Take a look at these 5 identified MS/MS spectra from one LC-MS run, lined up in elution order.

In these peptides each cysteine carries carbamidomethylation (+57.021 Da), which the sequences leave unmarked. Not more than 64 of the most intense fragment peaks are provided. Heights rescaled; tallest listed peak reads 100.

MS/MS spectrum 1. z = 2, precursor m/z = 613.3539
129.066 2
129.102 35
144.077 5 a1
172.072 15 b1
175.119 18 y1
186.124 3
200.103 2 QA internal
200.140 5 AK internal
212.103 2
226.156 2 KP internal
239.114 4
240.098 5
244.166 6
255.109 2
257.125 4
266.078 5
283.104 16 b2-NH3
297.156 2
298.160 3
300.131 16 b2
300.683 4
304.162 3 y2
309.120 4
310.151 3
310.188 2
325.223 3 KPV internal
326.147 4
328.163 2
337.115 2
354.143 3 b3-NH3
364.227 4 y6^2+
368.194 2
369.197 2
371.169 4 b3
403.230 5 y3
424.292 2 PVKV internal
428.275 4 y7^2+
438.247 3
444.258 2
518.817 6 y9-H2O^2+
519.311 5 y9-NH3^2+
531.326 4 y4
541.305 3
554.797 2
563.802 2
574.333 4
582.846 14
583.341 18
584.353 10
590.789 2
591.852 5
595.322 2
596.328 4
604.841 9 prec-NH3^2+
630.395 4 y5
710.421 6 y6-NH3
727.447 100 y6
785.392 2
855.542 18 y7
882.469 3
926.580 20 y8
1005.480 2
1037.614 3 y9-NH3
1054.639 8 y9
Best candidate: [Carbamyl]-QQAKPVKVER (99%)
PTMs: carbamylation on the N-terminus | Mass error: -0.5 ppm | Source protein: Hepatoma-derived growth factor-related protein 2 (HDGFL2, Q7Z4V5)

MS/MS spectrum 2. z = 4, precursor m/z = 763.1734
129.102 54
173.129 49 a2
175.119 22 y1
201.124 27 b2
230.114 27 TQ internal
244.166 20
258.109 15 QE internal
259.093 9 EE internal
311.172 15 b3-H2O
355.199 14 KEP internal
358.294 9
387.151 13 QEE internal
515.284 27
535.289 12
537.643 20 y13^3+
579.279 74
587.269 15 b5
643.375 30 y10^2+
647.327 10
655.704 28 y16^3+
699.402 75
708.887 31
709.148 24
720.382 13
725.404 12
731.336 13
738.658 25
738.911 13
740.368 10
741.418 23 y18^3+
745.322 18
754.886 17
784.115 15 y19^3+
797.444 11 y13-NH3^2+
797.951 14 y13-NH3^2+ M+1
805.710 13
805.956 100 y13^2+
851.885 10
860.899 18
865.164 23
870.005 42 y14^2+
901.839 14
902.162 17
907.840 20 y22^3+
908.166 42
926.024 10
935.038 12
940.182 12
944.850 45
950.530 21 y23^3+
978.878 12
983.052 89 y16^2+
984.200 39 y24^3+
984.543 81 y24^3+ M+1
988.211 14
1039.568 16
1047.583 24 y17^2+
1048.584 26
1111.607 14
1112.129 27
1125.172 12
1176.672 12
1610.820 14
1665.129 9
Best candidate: VTQEEIKKEPEKPIDREKTCPLLLR (99%)
PTMs: only the fixed ones | Mass error: +0.1 ppm | Source protein: Histone deacetylase complex subunit SAP18 (SAP18, O00422)

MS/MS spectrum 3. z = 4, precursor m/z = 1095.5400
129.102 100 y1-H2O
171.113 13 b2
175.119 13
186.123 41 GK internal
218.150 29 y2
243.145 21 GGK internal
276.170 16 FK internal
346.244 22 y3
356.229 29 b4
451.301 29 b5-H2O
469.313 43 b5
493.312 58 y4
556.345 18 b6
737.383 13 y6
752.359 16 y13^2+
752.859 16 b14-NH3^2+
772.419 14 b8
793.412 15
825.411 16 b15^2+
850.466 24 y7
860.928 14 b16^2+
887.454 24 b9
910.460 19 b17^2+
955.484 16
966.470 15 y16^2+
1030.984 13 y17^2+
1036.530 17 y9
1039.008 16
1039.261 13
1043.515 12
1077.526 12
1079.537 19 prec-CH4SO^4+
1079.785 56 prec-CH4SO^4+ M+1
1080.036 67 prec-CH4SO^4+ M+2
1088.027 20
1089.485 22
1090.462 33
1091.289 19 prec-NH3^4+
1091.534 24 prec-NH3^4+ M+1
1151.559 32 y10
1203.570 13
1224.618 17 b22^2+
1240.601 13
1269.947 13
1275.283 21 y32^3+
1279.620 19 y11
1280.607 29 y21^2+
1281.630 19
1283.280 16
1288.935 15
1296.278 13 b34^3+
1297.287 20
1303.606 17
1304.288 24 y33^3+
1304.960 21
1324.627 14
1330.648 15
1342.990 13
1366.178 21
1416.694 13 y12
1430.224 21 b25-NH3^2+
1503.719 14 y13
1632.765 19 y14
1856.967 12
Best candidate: LGGKLSSEDKETM[Oxidation]EKAVEEKIEWLESHQDADIEDFKAK (99%)
PTMs: oxidation on M13 | Mass error: +3.3 ppm | Source protein: Endoplasmic reticulum chaperone BiP (HSPA5, P11021)

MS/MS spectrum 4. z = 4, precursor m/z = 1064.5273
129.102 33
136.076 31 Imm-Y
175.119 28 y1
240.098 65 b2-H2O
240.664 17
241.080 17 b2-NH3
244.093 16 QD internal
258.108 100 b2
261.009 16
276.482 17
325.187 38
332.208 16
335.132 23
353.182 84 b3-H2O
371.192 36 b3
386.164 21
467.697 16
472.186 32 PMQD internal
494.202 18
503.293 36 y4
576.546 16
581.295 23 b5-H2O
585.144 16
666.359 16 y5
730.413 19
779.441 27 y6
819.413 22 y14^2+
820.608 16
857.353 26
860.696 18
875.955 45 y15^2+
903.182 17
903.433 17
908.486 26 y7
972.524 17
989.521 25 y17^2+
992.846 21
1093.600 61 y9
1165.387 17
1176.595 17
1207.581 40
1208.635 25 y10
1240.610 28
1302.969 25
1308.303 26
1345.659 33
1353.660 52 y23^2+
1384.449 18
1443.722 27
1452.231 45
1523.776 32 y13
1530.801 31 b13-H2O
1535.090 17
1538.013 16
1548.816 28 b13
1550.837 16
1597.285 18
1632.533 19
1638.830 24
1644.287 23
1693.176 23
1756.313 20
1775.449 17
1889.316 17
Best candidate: EQIVEGYYLKEPVPMQDQEQVLNDTVDGKEIYNTIR at M+1 (90%)
PTMs: none | Source protein: Ras GTPase-activating protein 1 (RASA1, P20936)

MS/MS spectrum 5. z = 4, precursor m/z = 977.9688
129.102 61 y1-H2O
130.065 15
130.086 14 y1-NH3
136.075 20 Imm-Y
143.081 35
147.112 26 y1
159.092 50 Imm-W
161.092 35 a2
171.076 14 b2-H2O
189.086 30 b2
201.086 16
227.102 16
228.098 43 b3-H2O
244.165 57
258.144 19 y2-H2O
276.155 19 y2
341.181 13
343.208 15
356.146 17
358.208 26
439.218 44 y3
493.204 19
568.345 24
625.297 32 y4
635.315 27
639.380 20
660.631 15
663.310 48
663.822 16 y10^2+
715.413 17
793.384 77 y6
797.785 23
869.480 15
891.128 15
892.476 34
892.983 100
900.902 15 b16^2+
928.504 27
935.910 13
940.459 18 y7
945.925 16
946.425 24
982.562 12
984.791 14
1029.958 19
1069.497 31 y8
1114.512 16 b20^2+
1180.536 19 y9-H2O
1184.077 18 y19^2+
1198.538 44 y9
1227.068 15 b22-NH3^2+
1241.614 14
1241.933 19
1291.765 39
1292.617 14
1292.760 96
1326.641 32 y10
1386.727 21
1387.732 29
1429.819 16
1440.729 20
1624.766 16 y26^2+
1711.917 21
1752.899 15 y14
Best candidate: STGSSQLTHKEAWEEEQEVAELLKEEFPAWYEK (90%)
PTMs: none | Mass error: +0.8 ppm | Source protein: Tyrosine-protein kinase BAZ1B (BAZ1B, Q9UIG0)

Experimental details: This one is from Homo sapiens. Sample details: clinical group: histologically normal; time: fetal; material: ovary; extract: basic reversed-phase peptide fractionation; method: basic reversed-phase fractionation, LTQ Orbitrap Elite; fraction: 07. The proteins underwent trypsin digestion. For these spectra the fragmentation method was HCD.